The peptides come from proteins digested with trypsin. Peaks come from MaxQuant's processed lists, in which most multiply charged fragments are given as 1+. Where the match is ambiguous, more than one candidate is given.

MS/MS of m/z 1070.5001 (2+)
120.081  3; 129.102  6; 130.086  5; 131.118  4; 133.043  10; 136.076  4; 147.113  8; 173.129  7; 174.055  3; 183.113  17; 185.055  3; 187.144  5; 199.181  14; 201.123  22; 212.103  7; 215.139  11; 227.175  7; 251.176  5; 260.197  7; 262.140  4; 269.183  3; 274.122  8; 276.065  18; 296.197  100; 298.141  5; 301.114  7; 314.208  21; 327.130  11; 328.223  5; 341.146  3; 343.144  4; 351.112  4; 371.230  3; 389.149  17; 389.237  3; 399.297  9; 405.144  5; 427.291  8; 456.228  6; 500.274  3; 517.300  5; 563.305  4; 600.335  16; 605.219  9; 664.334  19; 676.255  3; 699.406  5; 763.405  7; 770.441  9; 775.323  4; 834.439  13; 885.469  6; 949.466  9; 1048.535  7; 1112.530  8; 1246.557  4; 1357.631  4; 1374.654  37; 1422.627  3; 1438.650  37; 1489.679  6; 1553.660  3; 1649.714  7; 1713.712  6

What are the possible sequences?
VTIIC[+57.0215]DPNDYDAVM[+15.9949]QELK (firm)

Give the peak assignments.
[(129.102, "y1-H2O+"), (130.086, "y1-NH3+"), (133.043, "Imm-C(cam)"), (136.076, "Imm-Y"), (147.113, "y1+"), (173.129, "a2+"), (183.113, "b2-H2O+"), (187.144, "int. TI-CO"), (199.181, "int. II-CO"), (201.123, "b2+"), (212.103, "int. PN"), (215.139, "int. TI"), (227.175, "int. II"), (260.197, "y2+"), (274.122, "int. IC[+57.0215]"), (276.065, "int. C[+57.0215]D"), (296.197, "b3-H2O+"), (314.208, "b3+"), (327.130, "int. DPN"), (328.223, "int. TII"), (371.230, "y3-H2O+"), (389.149, "int. IC[+57.0215]D"), (389.237, "y3+"), (399.297, "a4+"), (405.144, "int. M[+15.9949]QE"), (427.291, "b4+"), (500.274, "y4-NH3+"), (517.300, "y4+"), (600.335, "y5-CH4SO+"), (605.219, "int. PNDYD"), (664.334, "y5+"), (676.255, "int. PNDYDA"), (699.406, "y6-CH4SO+"), (763.405, "y6+"), (770.441, "y7-CH4SO+"), (834.439, "y7+"), (885.469, "y8-CH4SO+"), (949.466, "y8+"), (1048.535, "y9-CH4SO+"), (1112.530, "y9+"), (1374.654, "y12-CH4SO+"), (1438.650, "y12+"), (1489.679, "y13-CH4SO+"), (1649.714, "y14-CH4SO+"), (1713.712, "y14+")]

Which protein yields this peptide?
Bifunctional purine biosynthesis protein ATIC (SFRICE_001796, A0A2H1W273, Spodoptera frugiperda), residues 143 to 160; it is shared, with other genes numbering 1.

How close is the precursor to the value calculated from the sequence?
Error -0.4 ppm vs. calculated m/z 1070.5005.

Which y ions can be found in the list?
y1, y2, y3, y4, y5, y6, y7, y8, y9, y12 and y14.

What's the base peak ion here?
At m/z 296.197: b3-H2O+, corresponding to the first 3 residues (VTI), charge 1+ after loss of water.